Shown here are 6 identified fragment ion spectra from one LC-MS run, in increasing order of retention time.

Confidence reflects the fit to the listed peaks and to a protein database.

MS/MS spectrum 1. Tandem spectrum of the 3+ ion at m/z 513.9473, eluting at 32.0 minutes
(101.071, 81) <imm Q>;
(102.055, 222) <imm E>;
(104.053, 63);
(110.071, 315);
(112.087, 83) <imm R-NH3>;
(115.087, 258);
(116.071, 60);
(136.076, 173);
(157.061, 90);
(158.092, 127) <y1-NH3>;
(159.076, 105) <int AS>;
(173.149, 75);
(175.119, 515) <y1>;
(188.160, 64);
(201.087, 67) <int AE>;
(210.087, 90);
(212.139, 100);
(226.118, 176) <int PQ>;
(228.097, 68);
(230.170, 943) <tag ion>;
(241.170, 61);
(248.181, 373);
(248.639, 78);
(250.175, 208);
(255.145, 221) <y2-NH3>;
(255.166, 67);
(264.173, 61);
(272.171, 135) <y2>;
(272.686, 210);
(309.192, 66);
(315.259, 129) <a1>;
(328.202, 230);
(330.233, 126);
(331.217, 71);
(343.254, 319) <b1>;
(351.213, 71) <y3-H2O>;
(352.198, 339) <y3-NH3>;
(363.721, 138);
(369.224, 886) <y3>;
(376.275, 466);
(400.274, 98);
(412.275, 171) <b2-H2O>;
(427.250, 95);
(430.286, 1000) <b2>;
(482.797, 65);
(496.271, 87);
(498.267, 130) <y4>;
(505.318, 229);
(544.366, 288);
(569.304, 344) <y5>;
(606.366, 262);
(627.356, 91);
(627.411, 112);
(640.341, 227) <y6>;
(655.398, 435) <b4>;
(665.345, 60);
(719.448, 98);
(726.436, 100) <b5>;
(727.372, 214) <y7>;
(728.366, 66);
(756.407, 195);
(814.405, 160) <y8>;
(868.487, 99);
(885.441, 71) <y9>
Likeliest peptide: [+229.1629]-ISPQASSAAEPPR - 0.99
Calculated mass: 1538.8256 Da
Intensity explained: 58%
Cleavages seen: 11 of 12
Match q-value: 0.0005
Source protein: L-lactate dehydrogenase (LDHB, I3JPS3)
Neutral mass: 1538.820 Da

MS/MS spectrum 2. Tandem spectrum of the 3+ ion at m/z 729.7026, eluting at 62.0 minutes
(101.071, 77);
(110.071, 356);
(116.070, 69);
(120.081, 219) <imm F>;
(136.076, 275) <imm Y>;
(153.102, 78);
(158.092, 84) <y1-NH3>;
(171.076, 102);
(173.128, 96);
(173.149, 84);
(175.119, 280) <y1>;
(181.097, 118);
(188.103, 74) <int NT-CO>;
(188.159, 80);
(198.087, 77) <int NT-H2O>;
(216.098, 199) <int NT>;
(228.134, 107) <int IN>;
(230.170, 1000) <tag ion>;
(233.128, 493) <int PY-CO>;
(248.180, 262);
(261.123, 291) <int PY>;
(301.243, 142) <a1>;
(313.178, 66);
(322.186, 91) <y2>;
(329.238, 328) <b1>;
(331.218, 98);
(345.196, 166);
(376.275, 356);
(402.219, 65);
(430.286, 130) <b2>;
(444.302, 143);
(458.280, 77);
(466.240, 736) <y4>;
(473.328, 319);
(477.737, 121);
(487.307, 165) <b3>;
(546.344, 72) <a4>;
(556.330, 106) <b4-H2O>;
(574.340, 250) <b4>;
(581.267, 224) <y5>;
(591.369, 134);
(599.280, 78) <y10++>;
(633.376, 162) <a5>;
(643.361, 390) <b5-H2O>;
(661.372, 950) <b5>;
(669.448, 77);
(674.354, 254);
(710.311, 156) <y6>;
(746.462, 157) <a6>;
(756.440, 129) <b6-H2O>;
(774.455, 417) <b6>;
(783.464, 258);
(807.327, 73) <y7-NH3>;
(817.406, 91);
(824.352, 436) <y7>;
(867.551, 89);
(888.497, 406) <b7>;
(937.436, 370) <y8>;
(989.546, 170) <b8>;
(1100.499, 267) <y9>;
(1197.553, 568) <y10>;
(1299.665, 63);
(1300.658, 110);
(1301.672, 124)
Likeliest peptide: [+229.1629]-VTGSSINTPYLNEDGSFR at M+1 - 0.99
Calculated mass: 2185.0854 Da
Intensity explained: 72%
Cleavages seen: 16 of 17
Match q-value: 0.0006
Source protein: MHC class II antigen alpha chain (Orni-DAA, A0A6M3RIP1)
Neutral mass: 2186.086 Da (M+1 peak)

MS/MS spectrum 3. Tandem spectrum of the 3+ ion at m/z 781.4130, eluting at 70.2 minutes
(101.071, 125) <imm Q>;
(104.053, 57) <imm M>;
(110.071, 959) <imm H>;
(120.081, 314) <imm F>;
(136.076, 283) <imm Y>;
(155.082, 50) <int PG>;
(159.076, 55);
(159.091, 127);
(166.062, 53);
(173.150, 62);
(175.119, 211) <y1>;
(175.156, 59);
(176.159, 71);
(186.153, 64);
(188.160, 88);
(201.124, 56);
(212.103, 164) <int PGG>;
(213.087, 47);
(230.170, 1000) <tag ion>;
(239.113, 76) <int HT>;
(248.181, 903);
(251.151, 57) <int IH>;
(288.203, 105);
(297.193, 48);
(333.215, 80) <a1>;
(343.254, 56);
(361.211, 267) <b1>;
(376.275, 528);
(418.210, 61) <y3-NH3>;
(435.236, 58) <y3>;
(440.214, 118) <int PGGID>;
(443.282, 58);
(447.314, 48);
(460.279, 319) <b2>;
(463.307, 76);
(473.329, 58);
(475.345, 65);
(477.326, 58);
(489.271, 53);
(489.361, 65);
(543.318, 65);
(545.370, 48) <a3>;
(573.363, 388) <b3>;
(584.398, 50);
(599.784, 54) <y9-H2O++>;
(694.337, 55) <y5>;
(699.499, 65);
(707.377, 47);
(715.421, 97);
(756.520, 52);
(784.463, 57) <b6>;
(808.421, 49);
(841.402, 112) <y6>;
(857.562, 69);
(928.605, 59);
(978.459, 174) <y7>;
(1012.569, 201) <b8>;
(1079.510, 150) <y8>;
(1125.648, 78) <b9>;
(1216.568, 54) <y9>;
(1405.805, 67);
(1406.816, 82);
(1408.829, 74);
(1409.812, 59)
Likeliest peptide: [+229.1629]-MVIPGGIDIHTHFQMPYR at M+1 - 0.99
Calculated mass: 2340.2074 Da
Intensity explained: 60%
Cleavages seen: 12 of 17
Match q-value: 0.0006
Source protein: Dihydropyrimidinase like 3 (dpysl3, A0A669EML9)
Neutral mass: 2341.217 Da (M+1 peak)

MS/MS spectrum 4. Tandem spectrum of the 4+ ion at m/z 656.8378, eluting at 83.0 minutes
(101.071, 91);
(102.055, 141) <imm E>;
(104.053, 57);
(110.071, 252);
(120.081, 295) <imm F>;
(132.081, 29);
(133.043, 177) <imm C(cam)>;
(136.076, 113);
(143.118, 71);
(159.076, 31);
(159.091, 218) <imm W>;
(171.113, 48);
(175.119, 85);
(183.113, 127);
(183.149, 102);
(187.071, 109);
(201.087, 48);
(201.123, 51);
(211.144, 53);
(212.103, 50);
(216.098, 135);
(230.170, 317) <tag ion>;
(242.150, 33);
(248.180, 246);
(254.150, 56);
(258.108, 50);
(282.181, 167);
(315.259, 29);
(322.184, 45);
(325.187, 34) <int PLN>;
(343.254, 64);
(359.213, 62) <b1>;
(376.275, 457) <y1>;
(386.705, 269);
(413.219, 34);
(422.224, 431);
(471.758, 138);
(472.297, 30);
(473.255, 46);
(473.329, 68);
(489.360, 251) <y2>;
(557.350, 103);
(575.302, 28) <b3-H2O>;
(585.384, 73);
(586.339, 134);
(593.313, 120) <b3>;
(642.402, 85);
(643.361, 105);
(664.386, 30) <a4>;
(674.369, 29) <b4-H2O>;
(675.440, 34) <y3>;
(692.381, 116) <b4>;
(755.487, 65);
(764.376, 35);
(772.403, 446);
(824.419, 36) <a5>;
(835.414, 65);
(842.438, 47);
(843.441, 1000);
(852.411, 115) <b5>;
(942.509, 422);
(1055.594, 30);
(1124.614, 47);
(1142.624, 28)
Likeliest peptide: [+229.1629]-EFSVC[+57.0215]PLNTNDDVNNWLK[+229.1629] at M+1 - 0.85; alternatively none of these - 0.15
Calculated mass: 2622.3154 Da
Intensity explained: 30%
Cleavages seen: 7 of 17
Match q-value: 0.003
Source protein: Chromosome 11 open reading frame 54 (C11orf54, I3IZV8)
Neutral mass: 2623.322 Da (M+1 peak)

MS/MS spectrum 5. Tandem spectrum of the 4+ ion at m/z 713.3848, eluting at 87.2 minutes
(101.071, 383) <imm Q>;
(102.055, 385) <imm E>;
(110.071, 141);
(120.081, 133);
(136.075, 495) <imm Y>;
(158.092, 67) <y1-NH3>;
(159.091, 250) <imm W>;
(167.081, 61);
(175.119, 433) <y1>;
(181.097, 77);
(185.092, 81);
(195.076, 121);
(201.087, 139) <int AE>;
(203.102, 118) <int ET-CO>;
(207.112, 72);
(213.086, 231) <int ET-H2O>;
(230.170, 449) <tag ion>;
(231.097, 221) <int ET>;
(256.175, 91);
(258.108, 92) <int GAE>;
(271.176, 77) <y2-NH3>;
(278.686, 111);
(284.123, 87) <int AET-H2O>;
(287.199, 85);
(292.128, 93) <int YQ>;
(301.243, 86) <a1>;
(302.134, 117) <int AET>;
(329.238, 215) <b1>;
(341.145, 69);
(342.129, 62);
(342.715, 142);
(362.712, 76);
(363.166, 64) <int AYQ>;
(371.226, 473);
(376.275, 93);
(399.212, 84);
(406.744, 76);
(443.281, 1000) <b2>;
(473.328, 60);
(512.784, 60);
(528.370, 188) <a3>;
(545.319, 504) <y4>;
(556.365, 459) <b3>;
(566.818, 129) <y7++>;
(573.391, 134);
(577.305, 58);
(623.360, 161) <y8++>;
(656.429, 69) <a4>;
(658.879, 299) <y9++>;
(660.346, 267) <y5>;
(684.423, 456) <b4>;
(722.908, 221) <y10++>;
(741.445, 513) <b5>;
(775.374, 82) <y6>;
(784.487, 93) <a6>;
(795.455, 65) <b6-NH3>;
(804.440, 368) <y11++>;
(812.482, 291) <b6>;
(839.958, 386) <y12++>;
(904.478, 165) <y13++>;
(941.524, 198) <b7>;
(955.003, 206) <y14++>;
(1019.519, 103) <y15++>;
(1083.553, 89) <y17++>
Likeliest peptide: [+229.1629]-VNLQGAETEAYQAIK[+229.1629]DDAWLR at M+1 - 0.99
Calculated mass: 2848.5125 Da
Intensity explained: 81%
Cleavages seen: 18 of 20
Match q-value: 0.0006
Source protein: Malate dehydrogenase (MDH1, A0A669EX37)
Neutral mass: 2849.510 Da (M+1 peak)

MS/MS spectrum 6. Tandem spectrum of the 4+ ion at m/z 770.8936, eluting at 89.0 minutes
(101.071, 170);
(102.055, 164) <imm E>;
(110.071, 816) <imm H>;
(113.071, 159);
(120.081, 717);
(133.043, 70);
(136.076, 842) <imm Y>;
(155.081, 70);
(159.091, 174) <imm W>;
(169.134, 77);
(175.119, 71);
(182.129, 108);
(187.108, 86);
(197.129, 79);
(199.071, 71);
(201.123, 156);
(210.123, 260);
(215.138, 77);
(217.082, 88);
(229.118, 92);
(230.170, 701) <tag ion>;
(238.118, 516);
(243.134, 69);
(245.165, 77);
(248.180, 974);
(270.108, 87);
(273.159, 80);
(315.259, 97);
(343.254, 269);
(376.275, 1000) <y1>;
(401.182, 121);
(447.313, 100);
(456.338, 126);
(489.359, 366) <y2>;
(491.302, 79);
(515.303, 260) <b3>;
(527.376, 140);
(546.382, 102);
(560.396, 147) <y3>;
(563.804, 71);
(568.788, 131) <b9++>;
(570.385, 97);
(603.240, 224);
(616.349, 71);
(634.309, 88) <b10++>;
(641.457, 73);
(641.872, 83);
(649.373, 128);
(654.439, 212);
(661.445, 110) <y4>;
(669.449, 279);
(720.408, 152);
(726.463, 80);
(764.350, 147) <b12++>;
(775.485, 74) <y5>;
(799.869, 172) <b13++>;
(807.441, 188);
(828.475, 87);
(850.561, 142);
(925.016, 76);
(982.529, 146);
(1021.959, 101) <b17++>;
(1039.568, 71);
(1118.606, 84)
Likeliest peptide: [+229.1629]-VADPWGGSHMMEALTDDVYNTALK[+229.1629] at M+1 - 0.90
Calculated mass: 3078.5196 Da
Intensity explained: 42%
Cleavages seen: 11 of 23
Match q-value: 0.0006
Source protein: Methylmalonyl-CoA mutase, mitochondrial (MMUT, I3IXF3)
Neutral mass: 3079.545 Da (M+1 peak)

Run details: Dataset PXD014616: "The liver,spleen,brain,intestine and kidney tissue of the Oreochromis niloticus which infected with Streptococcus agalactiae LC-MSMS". organism=Oreochromis niloticus niloticus. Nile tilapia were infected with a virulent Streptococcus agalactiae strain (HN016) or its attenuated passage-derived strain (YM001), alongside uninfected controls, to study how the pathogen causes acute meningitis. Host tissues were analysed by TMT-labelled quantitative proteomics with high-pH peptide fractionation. Cleavage enzyme: trypsin. Setup: Q Exactive, HCD.